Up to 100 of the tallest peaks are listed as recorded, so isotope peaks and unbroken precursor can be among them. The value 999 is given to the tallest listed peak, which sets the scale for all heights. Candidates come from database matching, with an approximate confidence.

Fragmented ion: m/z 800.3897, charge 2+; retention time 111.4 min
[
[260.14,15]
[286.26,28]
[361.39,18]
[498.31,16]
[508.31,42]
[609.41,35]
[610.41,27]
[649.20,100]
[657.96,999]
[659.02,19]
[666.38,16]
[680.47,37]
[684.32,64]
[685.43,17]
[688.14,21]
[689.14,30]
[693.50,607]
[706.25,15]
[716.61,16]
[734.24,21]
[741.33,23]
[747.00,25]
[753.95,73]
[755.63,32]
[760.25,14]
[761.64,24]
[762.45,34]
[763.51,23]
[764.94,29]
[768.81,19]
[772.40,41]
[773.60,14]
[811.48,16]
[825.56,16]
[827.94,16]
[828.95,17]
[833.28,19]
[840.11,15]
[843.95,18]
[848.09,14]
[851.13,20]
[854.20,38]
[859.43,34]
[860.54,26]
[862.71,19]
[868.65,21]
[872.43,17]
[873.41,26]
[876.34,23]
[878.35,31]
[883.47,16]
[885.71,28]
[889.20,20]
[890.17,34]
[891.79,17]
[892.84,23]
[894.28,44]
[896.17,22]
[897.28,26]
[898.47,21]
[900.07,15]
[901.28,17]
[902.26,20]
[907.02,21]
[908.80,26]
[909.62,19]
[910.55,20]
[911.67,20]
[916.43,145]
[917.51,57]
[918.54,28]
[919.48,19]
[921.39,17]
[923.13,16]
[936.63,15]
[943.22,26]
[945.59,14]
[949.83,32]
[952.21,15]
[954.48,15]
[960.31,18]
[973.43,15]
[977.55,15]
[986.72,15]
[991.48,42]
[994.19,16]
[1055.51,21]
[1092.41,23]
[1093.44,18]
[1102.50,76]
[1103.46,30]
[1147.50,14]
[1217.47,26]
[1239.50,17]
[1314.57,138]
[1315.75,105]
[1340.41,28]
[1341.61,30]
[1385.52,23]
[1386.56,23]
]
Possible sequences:
1. DVAPDWGSYTFTKL: 0.99
PTMs: none | Elemental formula: C75H106N16O23 | Monoisotopic mass: 1598.7617 Da | Mass error: +2.0 ppm | Intensity explained: 61% | From protein: Elongation factor 1-gamma (tef3, P40921) | Location: 363-376 | Species: Schizosaccharomyces pombe | Residues whose order the peaks leave open: D1-V2, F11-T12, K13-L14
Fragment matches: b3 286.26; y4 508.31; y11-H2O++ or y11-NH3++ 649.20; y11++ 657.96; b6 684.32; b6 M+1 685.43; y12++ 693.50; b7 741.33; y6 772.40; y6 M+1 773.60; y7 859.43; y8 916.43; y8 M+1 917.51; b9 991.48; b10 1092.41; b10 M+1 1093.44; y9 1102.50; y9 M+1 1103.46; y10 1217.47; y11 1314.57; y11 M+1 1315.75; b12 1340.41

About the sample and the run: The sample originates from Schizosaccharomyces pombe OY26. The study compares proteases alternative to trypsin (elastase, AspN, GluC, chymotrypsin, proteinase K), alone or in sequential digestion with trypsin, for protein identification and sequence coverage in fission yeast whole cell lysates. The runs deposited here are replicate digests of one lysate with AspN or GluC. The sample: strain: oy26; material: whole cell lysate; extract: in-gel digest with AspN. Digestion was done with Asp-N. Acquisition details: instrument LTQ Orbitrap Elite, fragmentation CID. Fragment tolerance: 0.5 m/z.